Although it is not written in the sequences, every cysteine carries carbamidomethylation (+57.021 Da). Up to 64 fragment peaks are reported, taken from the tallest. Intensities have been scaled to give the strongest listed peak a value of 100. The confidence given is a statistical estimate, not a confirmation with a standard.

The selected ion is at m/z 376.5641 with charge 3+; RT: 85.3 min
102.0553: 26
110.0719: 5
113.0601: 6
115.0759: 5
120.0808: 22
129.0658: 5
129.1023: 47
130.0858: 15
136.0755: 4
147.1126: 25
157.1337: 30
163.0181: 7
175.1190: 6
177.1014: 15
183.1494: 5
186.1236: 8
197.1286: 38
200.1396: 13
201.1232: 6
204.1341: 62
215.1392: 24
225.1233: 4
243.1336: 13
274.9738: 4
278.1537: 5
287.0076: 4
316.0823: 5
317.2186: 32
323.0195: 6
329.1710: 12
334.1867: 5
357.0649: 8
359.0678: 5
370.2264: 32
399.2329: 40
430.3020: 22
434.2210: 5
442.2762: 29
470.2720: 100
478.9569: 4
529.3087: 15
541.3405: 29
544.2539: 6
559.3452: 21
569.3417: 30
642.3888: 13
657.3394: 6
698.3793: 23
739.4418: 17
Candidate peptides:
1. RIEAVELLGK (very high, 99%)
Modifications: none
Monoisotopic mass: 1126.6710 Da
Mass error: -0.5 ppm
Matched intensity: 60%
Backbone bonds with an ion: 7 of 9
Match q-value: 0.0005
Observed mass: 1126.670 Da
Peak annotations:
102.0553: 26 <imm E>
110.0719: 5 <?>
113.0601: 6 <?>
115.0759: 5 <?>
120.0808: 22 <?>
129.0658: 5 <?>
129.1023: 47 <y_1-H2O>
130.0858: 15 <y_1-NH3>
136.0755: 4 <?>
147.1126: 25 <y_1>
157.1337: 30 <?>
163.0181: 7 <?>
175.1190: 6 <?>
177.1014: 15 <?>
183.1494: 5 <?>
186.1236: 8 <y_2-H2O>
197.1286: 38 <?>
200.1396: 13 <?>
201.1232: 6 <?>
204.1341: 62 <y_2>
215.1392: 24 <internal-IE-CO>
225.1233: 4 <internal-IE-H2O>
243.1336: 13 <internal-IE>
274.9738: 4 <?>
278.1537: 5 <?>
287.0076: 4 <?>
316.0823: 5 <?>
317.2186: 32 <y_3>
323.0195: 6 <?>
329.1710: 12 <?>
334.1867: 5 <?>
357.0649: 8 <?>
359.0678: 5 <?>
370.2264: 32 <?>
399.2329: 40 <b_3>
430.3020: 22 <y_4>
434.2210: 5 <?>
442.2762: 29 <a_4>
470.2720: 100 <b_4>
478.9569: 4 <?>
529.3087: 15 <?>
541.3405: 29 <?>
544.2539: 6 <?>
559.3452: 21 <y_5>
569.3417: 30 <b_5>
642.3888: 13 <?>
657.3394: 6 <?>
698.3793: 23 <b_6>
739.4418: 17 <?>

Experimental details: Proteins were digested with trypsin. Spectra were acquired by HCD fragmentation; the instrument was Q Exactive HF.